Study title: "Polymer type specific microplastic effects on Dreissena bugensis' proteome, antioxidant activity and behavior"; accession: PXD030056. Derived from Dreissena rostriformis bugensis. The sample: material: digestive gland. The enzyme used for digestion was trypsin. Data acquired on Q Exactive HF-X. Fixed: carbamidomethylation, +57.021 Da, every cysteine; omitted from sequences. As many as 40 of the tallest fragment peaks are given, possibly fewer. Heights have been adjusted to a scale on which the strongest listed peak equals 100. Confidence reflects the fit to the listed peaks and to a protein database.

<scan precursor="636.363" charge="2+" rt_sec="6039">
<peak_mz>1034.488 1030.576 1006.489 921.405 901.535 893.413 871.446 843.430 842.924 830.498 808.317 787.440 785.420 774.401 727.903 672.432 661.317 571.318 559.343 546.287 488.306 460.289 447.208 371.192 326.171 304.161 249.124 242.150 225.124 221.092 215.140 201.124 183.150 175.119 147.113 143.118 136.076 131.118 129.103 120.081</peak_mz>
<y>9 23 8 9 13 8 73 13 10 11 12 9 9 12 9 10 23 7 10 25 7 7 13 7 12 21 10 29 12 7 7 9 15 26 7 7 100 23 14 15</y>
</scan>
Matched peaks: 129.103 is y_1-H2O, 147.113 is y_1, 225.124 is b_2-NH3, 242.150 is b_2, 371.192 is b_3, 488.306 is y_4, 559.343 is y_5, 672.432 is y_6, 830.498 is y_8, 901.535 is y_9, 1030.576 is y_10
Ranking:
  LQEASALAEVLK, firm
Calculated mass: 1270.7133 Da
Share of listed intensity explained: 22%
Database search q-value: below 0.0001
Measured neutral mass: 1270.711 Da
Order taken from the database: L1-Q2, S5-A6, E9-L11